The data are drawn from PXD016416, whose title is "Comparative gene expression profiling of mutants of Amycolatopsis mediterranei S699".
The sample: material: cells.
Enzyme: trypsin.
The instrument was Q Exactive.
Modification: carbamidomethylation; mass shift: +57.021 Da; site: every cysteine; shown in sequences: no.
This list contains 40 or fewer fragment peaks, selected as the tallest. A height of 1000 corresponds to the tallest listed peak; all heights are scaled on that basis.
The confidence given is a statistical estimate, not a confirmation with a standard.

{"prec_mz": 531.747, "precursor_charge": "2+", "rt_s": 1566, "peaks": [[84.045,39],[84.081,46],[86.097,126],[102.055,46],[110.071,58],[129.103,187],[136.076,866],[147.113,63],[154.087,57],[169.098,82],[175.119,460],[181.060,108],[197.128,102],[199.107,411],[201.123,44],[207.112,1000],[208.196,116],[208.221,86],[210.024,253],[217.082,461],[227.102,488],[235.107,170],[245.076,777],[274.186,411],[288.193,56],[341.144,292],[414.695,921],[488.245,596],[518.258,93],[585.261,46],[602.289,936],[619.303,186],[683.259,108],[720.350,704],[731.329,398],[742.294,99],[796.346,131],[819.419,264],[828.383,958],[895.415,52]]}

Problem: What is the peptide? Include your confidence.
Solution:
1) AYPENPTDR (secure)

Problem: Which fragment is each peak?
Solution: 175.12 = y1+, 488.25 = y4+, 602.29 = y5+, 731.33 = y6+, 828.38 = y7+, 414.70 = y7++, 235.11 = b2+, 585.26 = y5-NH3+, 207.11 = a2+, 199.11 = internal PT, 217.08 = internal TD, 227.10 = internal PE, 341.14 = internal PEN, 84.05 = Imm-E-H2O, 102.06 = Imm-E, 136.08 = Imm-Y
Likely interfering peptide: DEVTTEDVR, charge 2, m/z 532.25; its peaks: 245.08 = b2+, 274.19 = y2+, 518.26 = y4+, 619.30 = y5+, 720.35 = y6+, 819.42 = y7+